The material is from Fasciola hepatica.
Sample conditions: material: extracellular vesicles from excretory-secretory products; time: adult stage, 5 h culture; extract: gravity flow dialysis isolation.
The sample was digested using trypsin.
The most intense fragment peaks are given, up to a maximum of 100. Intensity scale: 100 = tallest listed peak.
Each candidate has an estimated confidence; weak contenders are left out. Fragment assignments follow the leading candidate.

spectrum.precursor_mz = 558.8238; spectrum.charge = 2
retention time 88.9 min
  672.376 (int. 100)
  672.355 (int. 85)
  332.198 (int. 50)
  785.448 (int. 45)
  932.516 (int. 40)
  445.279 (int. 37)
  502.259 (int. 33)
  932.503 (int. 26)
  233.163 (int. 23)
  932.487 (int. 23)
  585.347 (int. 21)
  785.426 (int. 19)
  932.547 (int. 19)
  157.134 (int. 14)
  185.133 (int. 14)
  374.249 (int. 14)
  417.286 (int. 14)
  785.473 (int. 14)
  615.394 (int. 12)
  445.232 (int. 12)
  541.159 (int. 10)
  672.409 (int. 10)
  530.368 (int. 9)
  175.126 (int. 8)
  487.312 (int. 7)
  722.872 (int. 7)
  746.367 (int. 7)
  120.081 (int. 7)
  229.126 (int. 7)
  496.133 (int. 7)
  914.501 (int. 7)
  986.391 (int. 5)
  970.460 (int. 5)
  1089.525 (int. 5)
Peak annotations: y5 = 445.232, y6 +G = 502.259, y8 +LG = 672.376, y9 +I = 785.448, y10 +F = 932.516, b3 +AIF = 332.198, b4 +I = 445.279, b6 +LG = 615.394, b7 +G = 672.409, y10-H2O = 914.501, a2 = 157.134, a4 = 417.286, F immonium = 120.081
Sequence: AIFILGGPGSGK - 90%
Modified residues: none
Elemental formula: C52H85N13O14
Theoretical neutral mass: 1115.6339 Da
Error: -0.8 ppm
Backbone bonds with an ion: 5 of 11
Source protein: adenylate kinase (D915_007566, A0A4E0RVU9)
Residues: 11-22
Protein's organism: Fasciola hepatica